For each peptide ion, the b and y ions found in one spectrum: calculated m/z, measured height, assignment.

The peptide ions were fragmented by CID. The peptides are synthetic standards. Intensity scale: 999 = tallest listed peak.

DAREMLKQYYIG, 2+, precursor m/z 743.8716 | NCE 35
343.172: 50 <b3>
352.187: 20 <y3>
422.721: 30 <b7^2>
472.215: 50 <b4>
486.750: 60 <b8^2>
515.250: 40 <y4>
568.282: 180 <b9^2>
572.789: 30 <y9^2>
603.255: 220 <b5>
643.309: 70 <y5>
649.814: 240 <b10^2>
650.840: 170 <y10^2>
686.358: 749 <y11^2>
706.356: 589 <b11^2>
716.340: 999 <b6>
771.404: 80 <y6>
844.435: 330 <b7>
884.488: 30 <y7>
972.493: 190 <b8>
1015.528: 20 <y8>
1135.556: 110 <b9>
1144.571: 10 <y9>
1298.620: 20 <b10>

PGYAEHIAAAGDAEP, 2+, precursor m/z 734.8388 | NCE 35
518.225: 10 <b5>
577.267: 90 <b12^2>
612.786: 70 <b13^2>
630.273: 10 <y7>
655.283: 20 <b6>
677.307: 999 <b14^2>
701.310: 10 <y8>
768.367: 50 <b7>
839.405: 60 <b8>
910.442: 80 <b9>
981.479: 80 <b10>
1038.500: 10 <b11>
1153.527: 30 <b12>
1224.564: 40 <b13>
1353.607: 40 <b14>

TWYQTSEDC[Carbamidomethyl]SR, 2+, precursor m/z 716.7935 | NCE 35
262.151: 30 <y2>
288.134: 470 <b2>
422.182: 100 <y3>
451.198: 150 <b3>
537.209: 230 <y4>
573.230: 250 <y9^2>
579.256: 130 <b4>
666.251: 210 <y5>
680.304: 180 <b5>
753.283: 490 <y6>
767.336: 50 <b6>
854.331: 619 <y7>
896.378: 60 <b7>
982.389: 390 <y8>
1011.405: 50 <b8>
1145.453: 999 <y9>
1171.436: 30 <b9>
1258.468: 10 <b10>

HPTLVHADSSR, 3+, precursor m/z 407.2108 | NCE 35
235.119: 120 <b2>
274.663: 20 <b5^2>
336.657: 220 <y6^2>
343.193: 270 <b6^2>
349.183: 130 <y3>
378.711: 90 <b7^2>
386.191: 40 <y7^2>
436.225: 40 <b8^2>
442.733: 60 <y8^2>
449.251: 20 <b4>
464.210: 160 <y4>
493.257: 130 <y9^2>
535.247: 410 <y5>
541.783: 999 <y10^2>
548.319: 200 <b5>
672.306: 110 <y6>
771.374: 30 <y7>
884.458: 10 <y8>

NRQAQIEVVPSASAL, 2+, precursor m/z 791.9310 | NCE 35
470.247: 20 <b4>
519.788: 20 <b9^2>
545.293: 679 <y6>
598.306: 30 <b5>
611.831: 10 <b11^2>
644.361: 230 <y7>
647.349: 50 <b12^2>
690.865: 90 <b13^2>
711.390: 80 <b6>
726.384: 220 <b14^2>
734.910: 40 <y14^2>
743.430: 40 <y8>
840.432: 40 <b7>
872.472: 40 <y9>
939.501: 260 <b8>
985.556: 20 <y10>
1038.569: 999 <b9>
1113.615: 10 <y11>
1222.654: 10 <b11>
1293.691: 10 <b12>

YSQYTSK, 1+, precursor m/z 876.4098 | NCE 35
251.103: 30 <b2>
335.193: 629 <y3>
379.161: 400 <b3>
498.256: 999 <y4>
542.225: 440 <b4>
626.314: 500 <y5>
643.272: 470 <b5>
713.346: 549 <y6>
730.304: 250 <b6>

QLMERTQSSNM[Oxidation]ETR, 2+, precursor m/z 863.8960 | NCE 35
276.167: 999 <y2>
613.283: 999 <y10^2>
799.867: 999 <y13^2>
840.352: 500 <y7>
1451.625: 999 <b12>

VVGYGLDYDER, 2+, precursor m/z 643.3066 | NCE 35
199.144: 90 <b2>
256.166: 90 <b3>
304.162: 170 <y2>
419.188: 160 <y3>
476.250: 50 <b5>
515.727: 70 <y8^2>
544.238: 260 <y9^2>
582.252: 140 <y4>
589.334: 140 <b6>
593.772: 140 <y10^2>
697.279: 410 <y5>
704.361: 70 <b7>
810.363: 180 <y6>
867.384: 799 <y7>
982.452: 180 <b9>
1030.448: 130 <y8>
1087.469: 999 <y9>
1111.494: 40 <b10>
1186.537: 20 <y10>

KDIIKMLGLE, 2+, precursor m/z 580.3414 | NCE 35
244.129: 210 <b2>
261.145: 80 <y2>
318.166: 60 <y3>
357.213: 210 <b3>
421.762: 30 <b7^2>
431.250: 110 <y4>
450.273: 30 <b8^2>
470.297: 470 <b4>
506.815: 350 <b9^2>
516.294: 80 <y9^2>
562.291: 180 <y5>
598.392: 170 <b5>
690.385: 519 <y6>
729.433: 140 <b6>
803.470: 450 <y7>
842.517: 340 <b7>
899.538: 220 <b8>
916.554: 470 <y8>
1012.622: 190 <b9>
1031.581: 999 <y9>

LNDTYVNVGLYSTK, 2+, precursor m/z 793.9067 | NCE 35
228.134: 20 <b2>
248.160: 10 <y2>
335.193: 150 <y3>
343.161: 100 <b3>
441.240: 10 <y8^2>
444.209: 100 <b4>
498.256: 320 <y4>
572.306: 70 <y10^2>
607.272: 240 <b5>
611.340: 120 <y5>
668.361: 939 <y6>
680.343: 20 <y12^2>
706.341: 240 <b6>
737.365: 50 <y13^2>
767.430: 300 <y7>
820.384: 80 <b7>
881.473: 999 <y8>
919.452: 320 <b8>
976.473: 50 <b9>
980.541: 999 <y9>
1089.557: 110 <b10>
1143.604: 500 <y10>
1244.652: 210 <y11>
1252.621: 140 <b11>
1339.653: 30 <b12>
1359.679: 260 <y12>
1440.701: 20 <b13>

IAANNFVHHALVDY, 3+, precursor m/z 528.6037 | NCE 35
182.081: 80 <y1>
185.128: 40 <b2>
297.108: 110 <y2>
396.177: 30 <y3>
502.757: 80 <b9^2>
538.275: 30 <b10^2>
594.817: 170 <b11^2>
631.320: 70 <b6>
644.352: 330 <b12^2>
664.823: 40 <y11^2>
700.341: 919 <y12^2>
701.865: 999 <b13^2>
735.860: 230 <y13^2>
854.416: 10 <y7>

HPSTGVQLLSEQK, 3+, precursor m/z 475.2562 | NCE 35
147.113: 20 <y1>
235.119: 40 <b2>
240.614: 20 <b5^2>
246.127: 40 <y4^2>
275.171: 50 <y2>
290.148: 110 <b6^2>
302.669: 130 <y5^2>
354.177: 539 <b7^2>
359.211: 160 <y6^2>
404.214: 160 <y3>
410.719: 949 <b8^2>
423.199: 280 <b4>
467.261: 889 <b9^2>
480.220: 110 <b5>
491.246: 999 <y4>
510.777: 260 <b10^2>
575.299: 70 <b11^2>
579.289: 390 <b6>
595.325: 20 <y11^2>
604.330: 579 <y5>
639.328: 170 <b12^2>
643.851: 10 <y12^2>
707.347: 360 <b7>
717.414: 400 <y6>
820.431: 340 <b8>
845.473: 40 <y7>
933.515: 20 <b9>

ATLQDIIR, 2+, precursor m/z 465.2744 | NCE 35
173.092: 130 <b2>
175.119: 170 <y1>
286.176: 30 <b3>
288.203: 200 <y2>
322.690: 30 <y5^2>
379.232: 999 <y6^2>
401.287: 150 <y3>
414.235: 120 <b4>
429.756: 180 <y7^2>
516.314: 440 <y4>
529.262: 60 <b5>
642.346: 100 <b6>
644.373: 579 <y5>
755.430: 110 <b7>
757.457: 460 <y6>

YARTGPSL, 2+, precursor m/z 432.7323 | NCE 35
132.102: 124 <y1>
219.134: 62 <y2>
235.108: 268 <b2>
246.632: 10 <b4^2>
315.682: 31 <y6^2>
316.187: 299 <y3>
323.669: 278 <b6^2>
351.201: 21 <y7^2>
367.185: 999 <b7^2>
373.208: 103 <y4>
391.209: 463 <b3>
474.256: 288 <y5>
492.257: 113 <b4>
549.278: 371 <b5>
630.357: 773 <y6>
646.331: 72 <b6>
701.394: 175 <y7>
733.363: 669 <b7>